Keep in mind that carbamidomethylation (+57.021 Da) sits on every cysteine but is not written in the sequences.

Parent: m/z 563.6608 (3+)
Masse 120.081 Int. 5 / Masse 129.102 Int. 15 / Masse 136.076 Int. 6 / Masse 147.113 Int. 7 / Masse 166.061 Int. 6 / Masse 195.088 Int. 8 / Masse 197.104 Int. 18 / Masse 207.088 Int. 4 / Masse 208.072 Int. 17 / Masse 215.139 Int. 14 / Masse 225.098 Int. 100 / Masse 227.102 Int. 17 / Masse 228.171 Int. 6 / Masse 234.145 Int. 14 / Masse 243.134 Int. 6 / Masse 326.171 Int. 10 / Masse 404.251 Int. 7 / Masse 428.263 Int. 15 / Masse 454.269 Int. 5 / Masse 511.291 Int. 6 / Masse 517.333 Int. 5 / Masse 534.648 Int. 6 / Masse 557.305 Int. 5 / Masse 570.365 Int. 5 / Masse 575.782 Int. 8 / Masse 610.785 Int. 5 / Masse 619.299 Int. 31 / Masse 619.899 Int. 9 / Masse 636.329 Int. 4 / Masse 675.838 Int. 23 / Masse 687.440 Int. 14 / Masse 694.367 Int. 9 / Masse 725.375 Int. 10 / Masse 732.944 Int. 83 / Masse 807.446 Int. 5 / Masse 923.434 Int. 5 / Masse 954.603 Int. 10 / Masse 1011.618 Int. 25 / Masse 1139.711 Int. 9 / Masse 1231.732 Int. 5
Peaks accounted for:
  147.113 y1 +K
  234.145 y2 +S
  404.251 y4 +GI
  517.333 y5 +L
  687.440 y7 +GL
  954.603 y10 +PGI
  1011.618 y11 +G
  1139.711 y12 +K
  570.365 y12++
  619.899 y13++ +V
  732.944 y15++ +PE
  534.648 y16+++ +H
  225.098 b2 +SH
  129.102 y1-H2O
  207.088 b2-H2O
  197.104 a2
  227.102 internal PE
  228.171 internal VK
  326.171 internal PEV
  454.269 internal PEVK
  511.291 internal PEVKG
Sequences that fit: {"SHPEVKGPGIGLLGISK": "99%"}
Modifications: none | Chemical formula: C76H129N21O22 | Theoretical neutral mass: 1687.9621 Da | Mass error: -0.9 ppm | Matched intensity: 67% | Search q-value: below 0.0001 | Measured neutral mass: 1687.961 Da

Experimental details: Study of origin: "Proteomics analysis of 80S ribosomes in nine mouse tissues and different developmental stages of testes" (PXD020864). The biological material was derived from Mus musculus. Conditions of this sample: material: kidney; time: adult; extract: 80S ribosome (monosome) proteins. The peptides result from digestion with trypsin. Spectra from Orbitrap Fusion Lumos, fragmentation method HCD.